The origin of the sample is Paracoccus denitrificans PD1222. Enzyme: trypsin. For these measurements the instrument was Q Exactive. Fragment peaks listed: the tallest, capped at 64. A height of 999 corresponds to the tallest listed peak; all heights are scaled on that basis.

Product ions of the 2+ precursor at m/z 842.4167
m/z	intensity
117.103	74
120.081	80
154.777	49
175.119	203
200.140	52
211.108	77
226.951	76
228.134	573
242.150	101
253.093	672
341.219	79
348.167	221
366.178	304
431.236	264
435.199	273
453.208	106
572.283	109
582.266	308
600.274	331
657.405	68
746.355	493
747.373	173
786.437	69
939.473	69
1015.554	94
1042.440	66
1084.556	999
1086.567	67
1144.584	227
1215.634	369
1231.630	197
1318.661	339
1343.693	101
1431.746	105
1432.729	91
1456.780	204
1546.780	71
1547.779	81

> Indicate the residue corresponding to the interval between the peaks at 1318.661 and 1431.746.
A difference of 113.085 is observed; it matches leucine or isoleucine (L/I), residue mass 113.084.

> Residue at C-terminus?
R (arginine).

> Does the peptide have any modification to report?
Yes, the following: carbamidomethylation on C14.

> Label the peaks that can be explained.
175.12: y1
746.36: y7
1084.56: y10
1231.63: y11
1318.66: y12
1431.75: y13
1546.78: y14
253.09: b2
366.18: b3
453.21: b4
600.27: b5
348.17: b3-H2O
435.20: b4-H2O
582.27: b5-H2O
572.28: a5
242.15: internal-LQ
120.08: F immonium
1547.78: y14 isotope

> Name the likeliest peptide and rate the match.
1) HDISFPLQPGVTGC[+57.0215]R | 99%
Probably mixed in: VQLQAETQELIQQR (2+, m/z 842.45): b2 228.13, b3 341.22, y3 431.24, y5 657.41, y8 1015.55, y10 1215.63, y11 1343.69, y12 1456.78